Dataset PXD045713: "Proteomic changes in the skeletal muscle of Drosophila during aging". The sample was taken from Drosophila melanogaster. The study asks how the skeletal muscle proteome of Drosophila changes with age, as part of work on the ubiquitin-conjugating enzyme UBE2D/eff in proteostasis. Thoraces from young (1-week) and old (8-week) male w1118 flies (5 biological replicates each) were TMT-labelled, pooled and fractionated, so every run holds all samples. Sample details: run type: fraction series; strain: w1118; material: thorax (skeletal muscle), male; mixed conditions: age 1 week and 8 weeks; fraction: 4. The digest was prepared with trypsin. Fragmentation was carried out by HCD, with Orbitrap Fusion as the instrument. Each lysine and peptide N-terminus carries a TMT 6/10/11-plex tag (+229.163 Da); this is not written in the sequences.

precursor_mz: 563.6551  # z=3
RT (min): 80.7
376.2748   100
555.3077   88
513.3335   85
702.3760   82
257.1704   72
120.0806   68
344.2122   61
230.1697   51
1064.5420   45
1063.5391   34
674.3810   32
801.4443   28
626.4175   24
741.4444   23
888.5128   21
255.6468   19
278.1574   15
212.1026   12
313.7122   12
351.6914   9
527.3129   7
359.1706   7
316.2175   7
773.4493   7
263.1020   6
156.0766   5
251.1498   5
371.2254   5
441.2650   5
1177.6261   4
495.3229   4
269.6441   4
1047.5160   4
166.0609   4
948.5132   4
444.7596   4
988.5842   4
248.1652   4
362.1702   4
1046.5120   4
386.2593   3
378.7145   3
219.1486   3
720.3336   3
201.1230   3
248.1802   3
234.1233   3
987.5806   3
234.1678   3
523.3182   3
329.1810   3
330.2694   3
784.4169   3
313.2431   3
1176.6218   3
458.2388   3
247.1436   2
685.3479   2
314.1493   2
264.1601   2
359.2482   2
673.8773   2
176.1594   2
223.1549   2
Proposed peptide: NPNFVFDIHK
Reliability: 0.99
Alternative assignments: none found
Modified residues: only the fixed ones | Share of listed intensity explained: 90% | Bonds covered: 9 of 9 | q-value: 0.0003 | Measured neutral mass: 1687.943 Da
Fragment annotation:
Imm-F 120.08
int. PN 212.10
int. FV-CO 219.15
int. IH-CO 223.15
tag ion 230.17
int. FV 247.14
int. IH 251.15
y2^2 257.17
int. FD 263.10
y3^2 313.71
a1 316.22
b1 344.21
int. PNF 359.17
y1-NH3 359.25
int. VFD 362.17
y4^2 371.23
y1 376.27
b2 441.27
y5^2 444.76
int. PNFV 458.24
y2-H2O 495.32
y2 513.33
a3 527.31
b3 555.31
y3 626.42
a4 674.38
b4-NH3 685.35
b4 702.38
int. PNFVFD 720.33
y4 741.44
a5 773.45
b5-NH3 784.42
b5 801.44
y5 888.51
b6 948.51
y6 987.58
b7-NH3 1046.51
b7-NH3 13C 1047.52
b7 1063.54
b7 13C 1064.54
b8 1176.62